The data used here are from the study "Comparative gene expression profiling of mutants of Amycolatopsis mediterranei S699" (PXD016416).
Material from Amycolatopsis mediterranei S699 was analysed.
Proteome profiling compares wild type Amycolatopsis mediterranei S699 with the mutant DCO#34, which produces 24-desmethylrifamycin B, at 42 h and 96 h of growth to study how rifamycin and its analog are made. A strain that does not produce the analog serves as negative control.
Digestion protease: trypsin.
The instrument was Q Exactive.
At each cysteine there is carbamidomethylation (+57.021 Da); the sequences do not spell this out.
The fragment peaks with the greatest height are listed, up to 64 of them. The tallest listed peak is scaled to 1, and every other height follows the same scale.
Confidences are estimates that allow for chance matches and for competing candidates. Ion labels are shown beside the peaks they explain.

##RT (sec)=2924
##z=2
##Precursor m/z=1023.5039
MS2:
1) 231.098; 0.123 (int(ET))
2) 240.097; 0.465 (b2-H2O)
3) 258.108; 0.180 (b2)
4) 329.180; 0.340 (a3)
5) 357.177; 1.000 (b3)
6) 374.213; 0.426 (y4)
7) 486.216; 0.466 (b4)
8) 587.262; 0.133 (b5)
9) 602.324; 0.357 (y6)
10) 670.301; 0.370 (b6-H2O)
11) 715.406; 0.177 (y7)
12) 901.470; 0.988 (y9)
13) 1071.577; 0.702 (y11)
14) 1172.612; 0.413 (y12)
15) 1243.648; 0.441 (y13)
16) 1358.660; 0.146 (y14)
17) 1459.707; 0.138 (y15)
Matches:
* [+42.0106]-TNVETTDATGLGEIEVGAAR (confidence 99%)
Elemental formula: C84H140N24O35 | Error: +1.0 ppm | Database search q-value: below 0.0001 | Protein match: Ribonucleoside-diphosphate reductase subunit beta (RAM_14630, A0A9R0U860) | Taxon: Amycolatopsis mediterranei